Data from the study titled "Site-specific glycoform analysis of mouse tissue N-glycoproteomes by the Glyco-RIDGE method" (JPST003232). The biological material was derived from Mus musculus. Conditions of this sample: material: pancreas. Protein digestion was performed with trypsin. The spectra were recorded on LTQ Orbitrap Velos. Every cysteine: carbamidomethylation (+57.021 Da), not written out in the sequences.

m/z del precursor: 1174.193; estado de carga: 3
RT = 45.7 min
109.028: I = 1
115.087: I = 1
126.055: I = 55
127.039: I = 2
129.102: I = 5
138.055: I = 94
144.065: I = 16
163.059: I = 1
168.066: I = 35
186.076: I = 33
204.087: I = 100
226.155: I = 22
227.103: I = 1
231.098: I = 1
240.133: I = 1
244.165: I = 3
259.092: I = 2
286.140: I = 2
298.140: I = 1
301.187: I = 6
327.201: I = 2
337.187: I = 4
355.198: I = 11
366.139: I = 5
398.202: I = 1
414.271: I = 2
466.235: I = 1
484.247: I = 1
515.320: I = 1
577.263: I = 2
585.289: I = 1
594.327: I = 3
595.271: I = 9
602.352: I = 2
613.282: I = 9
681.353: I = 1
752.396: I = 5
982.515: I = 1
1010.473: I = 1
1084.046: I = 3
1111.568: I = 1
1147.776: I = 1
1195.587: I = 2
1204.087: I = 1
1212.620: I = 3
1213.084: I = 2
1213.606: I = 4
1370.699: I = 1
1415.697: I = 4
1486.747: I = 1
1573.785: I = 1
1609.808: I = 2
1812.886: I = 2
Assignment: unknown
Neutral mass: 3519.557 Da